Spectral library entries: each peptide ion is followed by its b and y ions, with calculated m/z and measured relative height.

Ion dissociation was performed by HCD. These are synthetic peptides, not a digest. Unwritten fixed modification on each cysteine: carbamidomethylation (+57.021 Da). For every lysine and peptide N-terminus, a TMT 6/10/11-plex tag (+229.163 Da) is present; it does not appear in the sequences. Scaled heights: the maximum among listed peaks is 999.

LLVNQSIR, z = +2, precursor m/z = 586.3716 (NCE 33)
175.1190|999 y1+
288.2030|130 y2+
343.2543|789 b1+
375.2350|90 y3+
456.3383|679 b2+
503.2936|80 y4+
555.4067|629 b3+
617.3365|250 y5+
669.4497|360 b4+
716.4050|350 y6+
797.5082|260 b5+
829.4890|679 y7+
884.5403|370 b6+
997.6243|150 b7+

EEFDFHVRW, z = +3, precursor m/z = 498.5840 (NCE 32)
205.0972|60 y1+
299.1664|330 y4++
359.2128|70 b1+
361.1983|60 y2+
372.7007|230 y5++
460.2667|420 y3+
488.2554|320 b2+
503.7483|30 y7++
517.7427|40 b6++
597.3256|320 y4+
635.3238|110 b3+
744.3940|130 y5+
750.3508|999 b4+
859.4210|60 y6+
897.4192|210 b5+

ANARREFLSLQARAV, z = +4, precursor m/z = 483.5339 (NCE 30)
118.0863|120 y1+
189.1234|120 y2+
266.8347|120 b5+++
272.6637|40 y5++
309.8489|480 b6+++
321.6979|40 b4++
358.8717|80 b7+++
396.5664|120 b8+++
416.2616|839 y4+
425.5771|440 b9+++
463.2718|400 b10+++
505.9579|519 b11+++
506.2951|559 y13+++
529.6370|200 b12+++
544.3202|999 y5+
605.3497|80 b14+++
637.8620|80 b9++
645.3699|80 y11++
657.4042|360 y6+
744.4363|360 y7+
857.5203|80 y8+
1004.5887|80 y9+

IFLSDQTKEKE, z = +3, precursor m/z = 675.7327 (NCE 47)
343.2543|999 b1+
490.3227|899 b2+
505.3183|470 y2+
546.8369|50 y5++
603.4067|280 b3+
634.3609|290 y3+
690.4388|150 b4+
711.8957|80 y8++
805.4657|539 b5+
933.5243|150 b6+
991.6188|80 y4+
1034.5720|70 b7+

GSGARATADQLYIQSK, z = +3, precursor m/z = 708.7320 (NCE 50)
287.1917|110 b1+
329.6953|90 b5++
374.2237|110 b2+
376.2757|320 y1+
415.7377|30 b7++
431.2452|230 b3+
451.2563|40 b8++
463.3078|340 y2+
502.2823|320 b4+
508.7697|999 b9++
572.7991|260 b10++
591.3663|180 y3+
629.3411|70 b11++
658.3834|60 b5+
704.4504|80 y4+
710.8727|10 b12++
729.4205|10 b6+
867.5137|50 y5+
901.5053|40 b8+
1016.5322|440 b9+
1144.5908|80 b10+

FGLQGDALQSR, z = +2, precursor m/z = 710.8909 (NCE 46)
175.1190|599 y1+
262.1510|150 y2+
377.2386|360 b1+
390.2096|120 y3+
434.2601|609 b2+
503.2936|70 y4+
547.3442|539 b3+
574.3307|859 y5+
675.4027|190 b4+
689.3577|50 y6+
732.4242|100 b5+
746.3792|100 y7+
847.4511|999 b6+
874.4377|60 y8+
918.4882|190 b7+
987.5218|30 y9+
1044.5432|70 y10+

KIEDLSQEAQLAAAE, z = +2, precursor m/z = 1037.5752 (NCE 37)
148.0604|110 y1+
219.0975|150 y2+
290.1347|30 y3+
361.1718|10 y4+
587.4281|170 b1+
636.8818|440 b7++
700.5121|50 b2+
701.4031|999 b8++
736.9217|749 b9++
800.9510|519 b10++
829.5547|50 b3+
857.4930|80 b11++
893.0115|20 b12++
944.5817|210 b4+
1057.6658|70 b5+
1144.6978|70 b6+
1272.7563|40 b7+
1401.7990|50 b8+
1472.8361|30 b9+

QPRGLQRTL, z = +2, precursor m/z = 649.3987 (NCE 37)
233.1496|133 y2+
358.2288|966 b1+
389.2507|83 y3+
455.2816|100 b2+
470.7880|300 y8++
533.3276|999 b7++
583.8514|283 b8++
611.3827|150 b3+
630.3933|33 y5+
687.4148|266 y6+
781.4882|33 b5+
909.5468|100 b6+
940.5687|250 y8+

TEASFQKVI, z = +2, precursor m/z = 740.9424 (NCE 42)
231.1703|150 y2+
331.2179|559 b1+
460.2605|999 b2+
531.2976|549 b3+
588.4282|380 y3+
618.3297|739 b4+
625.8609|500 b7++
675.3951|110 b8++
716.4868|210 y4+
765.3980|330 b5+
863.5552|140 y5+
893.4566|460 b6+
950.5872|120 y6+
1021.6243|160 y7+
1150.6670|100 y8+

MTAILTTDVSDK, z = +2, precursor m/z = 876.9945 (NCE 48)
361.2107|799 b1+
376.2757|589 y1+
462.2584|999 b2+
491.3027|80 y2+
533.2955|999 b3+
578.3347|120 y3+
646.3796|320 b4+
677.4031|100 y4+
759.4636|70 b5+
792.4301|20 y5+
860.5113|10 b6+
893.4777|20 y6+
994.5255|10 y7+
1076.5859|10 b8+

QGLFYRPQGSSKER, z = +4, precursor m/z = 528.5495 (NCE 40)
120.0811|519 imm F
175.1190|729 y1+
304.1616|40 y2+
331.2133|10 y3++
358.2288|220 b1+
373.2103|70 y8+++
374.7294|20 y4++
415.2502|549 b2+
418.2454|20 y5++
425.2440|20 y9+++
446.7561|170 y6++
479.5984|30 y10+++
497.7872|170 b6++
510.7854|170 y7++
559.3118|999 y8++
566.3159|20 y12+++
585.3231|150 y13+++
603.3455|110 b12+++
610.3429|40 b8++
637.3624|290 y9++
638.8536|70 b9++
646.3597|360 b13+++
675.4027|500 b4+
682.3696|40 b10++
718.8940|50 y10++
725.8857|40 b11++
792.4282|130 y11++
835.4835|20 y5+
838.4661|110 b5+
848.9703|50 y12++
877.4810|400 y13++
892.5049|140 y6+
1020.5635|30 y7+
1117.6163|90 y8+

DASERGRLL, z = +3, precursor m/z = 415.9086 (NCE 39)
132.1019|140 y1+
245.1860|50 y2+
307.7085|130 y5++
345.1971|649 b1+
401.2871|20 y3+
415.7458|30 y7++
416.2343|999 b2+
423.2194|70 b6++
451.2643|519 y8++
458.3085|300 y4+
501.2699|30 b7++
503.2663|280 b3+
632.3089|90 b4+
845.4315|10 b6+

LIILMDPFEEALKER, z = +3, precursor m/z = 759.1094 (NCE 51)
175.1190|250 y1+
304.1616|50 y2+
343.2543|999 b1+
423.2740|20 y5++
456.3383|859 b2+
569.4224|480 b3+
661.4194|30 y3+
674.3771|20 y9++
682.5065|180 b4+
774.5035|30 y4+
813.5469|20 b5+
845.5406|50 y5+
928.5739|110 b6+
974.5832|40 y6+
1103.6259|30 y7+
1250.6942|20 y8+
1347.7469|60 y9+